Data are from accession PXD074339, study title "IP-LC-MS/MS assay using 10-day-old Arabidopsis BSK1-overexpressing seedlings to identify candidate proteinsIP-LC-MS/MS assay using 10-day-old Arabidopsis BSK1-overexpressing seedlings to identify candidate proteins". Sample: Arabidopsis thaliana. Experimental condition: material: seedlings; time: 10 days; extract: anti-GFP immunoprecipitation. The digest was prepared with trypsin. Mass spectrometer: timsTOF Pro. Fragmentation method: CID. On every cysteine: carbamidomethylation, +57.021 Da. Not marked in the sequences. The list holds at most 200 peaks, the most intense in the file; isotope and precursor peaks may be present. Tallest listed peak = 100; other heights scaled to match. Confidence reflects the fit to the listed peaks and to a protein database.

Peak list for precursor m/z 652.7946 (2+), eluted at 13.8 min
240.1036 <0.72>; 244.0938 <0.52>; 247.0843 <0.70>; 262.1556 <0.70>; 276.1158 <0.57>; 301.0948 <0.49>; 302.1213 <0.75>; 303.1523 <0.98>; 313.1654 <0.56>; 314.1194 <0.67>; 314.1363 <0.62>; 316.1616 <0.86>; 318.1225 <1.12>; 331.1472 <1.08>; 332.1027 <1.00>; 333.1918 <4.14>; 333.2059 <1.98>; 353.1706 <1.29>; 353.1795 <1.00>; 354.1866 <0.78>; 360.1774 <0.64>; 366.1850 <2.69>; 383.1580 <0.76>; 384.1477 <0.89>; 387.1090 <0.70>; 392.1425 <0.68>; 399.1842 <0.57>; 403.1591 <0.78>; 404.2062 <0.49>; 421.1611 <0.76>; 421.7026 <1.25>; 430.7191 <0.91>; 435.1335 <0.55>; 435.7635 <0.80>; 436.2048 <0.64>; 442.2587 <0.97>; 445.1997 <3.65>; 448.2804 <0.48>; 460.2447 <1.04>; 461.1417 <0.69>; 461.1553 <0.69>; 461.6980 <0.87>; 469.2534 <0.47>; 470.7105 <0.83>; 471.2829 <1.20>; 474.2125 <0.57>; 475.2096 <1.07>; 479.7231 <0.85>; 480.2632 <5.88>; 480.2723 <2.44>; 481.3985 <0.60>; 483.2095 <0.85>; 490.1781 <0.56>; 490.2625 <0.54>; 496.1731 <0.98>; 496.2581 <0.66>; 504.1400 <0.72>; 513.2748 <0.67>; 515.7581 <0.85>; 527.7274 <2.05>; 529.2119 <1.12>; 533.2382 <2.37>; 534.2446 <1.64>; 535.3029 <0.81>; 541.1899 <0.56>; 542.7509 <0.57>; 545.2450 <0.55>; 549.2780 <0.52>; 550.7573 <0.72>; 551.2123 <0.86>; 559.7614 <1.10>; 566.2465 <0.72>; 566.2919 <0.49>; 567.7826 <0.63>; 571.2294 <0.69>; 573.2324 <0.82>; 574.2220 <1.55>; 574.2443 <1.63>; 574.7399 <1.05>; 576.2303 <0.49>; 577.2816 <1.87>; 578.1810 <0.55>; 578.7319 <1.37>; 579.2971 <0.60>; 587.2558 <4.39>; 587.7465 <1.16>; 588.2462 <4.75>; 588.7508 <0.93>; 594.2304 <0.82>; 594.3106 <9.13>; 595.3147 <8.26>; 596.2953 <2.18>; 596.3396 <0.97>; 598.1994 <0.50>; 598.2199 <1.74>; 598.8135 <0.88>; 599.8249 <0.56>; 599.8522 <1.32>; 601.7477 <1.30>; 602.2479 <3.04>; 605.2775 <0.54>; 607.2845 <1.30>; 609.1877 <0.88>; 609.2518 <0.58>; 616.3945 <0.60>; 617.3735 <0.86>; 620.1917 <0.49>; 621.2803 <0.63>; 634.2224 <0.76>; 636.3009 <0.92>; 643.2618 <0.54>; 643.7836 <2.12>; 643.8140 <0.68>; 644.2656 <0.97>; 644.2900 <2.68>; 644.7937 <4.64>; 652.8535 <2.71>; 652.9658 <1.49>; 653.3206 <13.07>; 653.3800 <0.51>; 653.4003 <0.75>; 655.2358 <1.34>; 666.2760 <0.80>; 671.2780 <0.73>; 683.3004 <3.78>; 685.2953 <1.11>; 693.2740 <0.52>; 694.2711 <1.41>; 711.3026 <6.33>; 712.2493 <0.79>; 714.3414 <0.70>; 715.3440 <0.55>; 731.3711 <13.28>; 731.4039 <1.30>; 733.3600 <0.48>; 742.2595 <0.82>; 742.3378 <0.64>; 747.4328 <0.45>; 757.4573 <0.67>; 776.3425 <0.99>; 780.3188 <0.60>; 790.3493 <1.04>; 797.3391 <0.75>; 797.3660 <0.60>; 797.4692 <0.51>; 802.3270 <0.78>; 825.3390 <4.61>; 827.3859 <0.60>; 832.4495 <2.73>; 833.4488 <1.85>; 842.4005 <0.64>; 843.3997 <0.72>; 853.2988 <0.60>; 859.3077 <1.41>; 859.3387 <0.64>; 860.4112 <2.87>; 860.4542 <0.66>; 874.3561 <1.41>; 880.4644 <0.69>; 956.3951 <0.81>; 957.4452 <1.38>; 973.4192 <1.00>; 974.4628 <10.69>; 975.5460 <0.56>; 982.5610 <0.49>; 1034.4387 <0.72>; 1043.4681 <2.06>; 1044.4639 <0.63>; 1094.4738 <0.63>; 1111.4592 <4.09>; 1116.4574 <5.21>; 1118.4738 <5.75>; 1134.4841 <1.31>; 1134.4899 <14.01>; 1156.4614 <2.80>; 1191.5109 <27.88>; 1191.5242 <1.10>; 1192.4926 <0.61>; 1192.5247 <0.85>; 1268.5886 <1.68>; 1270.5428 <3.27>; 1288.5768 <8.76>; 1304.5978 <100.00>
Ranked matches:
  IGCNEHNFASR: very strong, 99%
Calculated mass: 1303.5728 Da | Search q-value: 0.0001 | Neutral mass: 1303.575 Da | Order not shown by the fragments: S10-R11
Marked peaks: 262.1556 -> y2, 303.1523 -> a3, 316.1616 -> y3-NH3, 331.1472 -> b3, 333.1918 -> y3, 366.1850 -> y6 2+, 399.1842 -> int HNF, 421.7026 -> y7-H2O 2+, 445.1997 -> b4, 480.2632 -> y4, 541.1899 -> int CNEH, 574.2443 -> b5, 577.2816 -> y5-NH3, 587.2558 -> y10-H2O 2+, 587.7465 -> y10-NH3 2+, 594.3106 -> y5, 644.2900 -> precursor-NH3 2+, 683.3004 -> a6, 693.2740 -> b6-H2O, 694.2711 -> b6-NH3, 711.3026 -> b6, 714.3414 -> y6-NH3, 715.3440 -> y6-NH3 isotope, 731.3711 -> y6, 825.3390 -> b7, 842.4005 -> y7-H2O, 860.4112 -> y7, 957.4452 -> y8-NH3, 974.4628 -> y8, 1134.4841 -> y9, 1191.5109 -> y10, 1192.5247 -> y10 isotope, 1304.5978 -> precursor